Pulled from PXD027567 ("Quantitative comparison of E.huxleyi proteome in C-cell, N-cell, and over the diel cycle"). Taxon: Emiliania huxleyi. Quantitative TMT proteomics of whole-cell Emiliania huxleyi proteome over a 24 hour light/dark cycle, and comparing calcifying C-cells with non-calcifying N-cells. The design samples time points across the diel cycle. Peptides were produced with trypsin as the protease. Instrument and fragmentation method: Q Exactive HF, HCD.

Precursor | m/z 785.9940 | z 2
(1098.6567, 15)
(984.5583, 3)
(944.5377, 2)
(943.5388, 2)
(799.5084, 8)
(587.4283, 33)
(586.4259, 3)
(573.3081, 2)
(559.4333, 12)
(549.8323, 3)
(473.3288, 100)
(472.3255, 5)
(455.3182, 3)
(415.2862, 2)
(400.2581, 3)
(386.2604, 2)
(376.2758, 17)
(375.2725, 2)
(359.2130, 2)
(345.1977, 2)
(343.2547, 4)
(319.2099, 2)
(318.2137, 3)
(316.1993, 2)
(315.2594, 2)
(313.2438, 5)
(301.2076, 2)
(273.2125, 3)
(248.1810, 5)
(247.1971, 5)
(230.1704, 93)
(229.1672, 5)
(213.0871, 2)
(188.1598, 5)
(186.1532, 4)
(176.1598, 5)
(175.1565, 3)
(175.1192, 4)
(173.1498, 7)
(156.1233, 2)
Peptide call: [+229.1629]-K[+229.1629]PDLADPK[+229.1629]
ID confidence: probable
Also possible: -
Modified residues: a TMT 6/10/11-plex tag on the N-terminus, a TMT 6/10/11-plex tag on K1 and a TMT 6/10/11-plex tag on K8
Mass error: +2.3 ppm
Matched intensity: 76%
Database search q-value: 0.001
Protein match: Cytochrome b6-f complex subunit 4 (petD, Q4G3F7)
Location: 6-13
Protein's organism: Emiliania huxleyi
Neutral mass: 1569.973 Da
Residues the ladder does not order: P2-D3, L4-D6
Assignments: 473.3288 (y2), 230.1704 (cleaved tag), 587.4283 (b1), 376.2758 (y1), 1098.6567 (b6), 559.4333 (a1), 799.5084 (b3), 549.8323 (b6^2), 455.3182 (y2-18), 984.5583 (y7), 213.0871 (PD internal)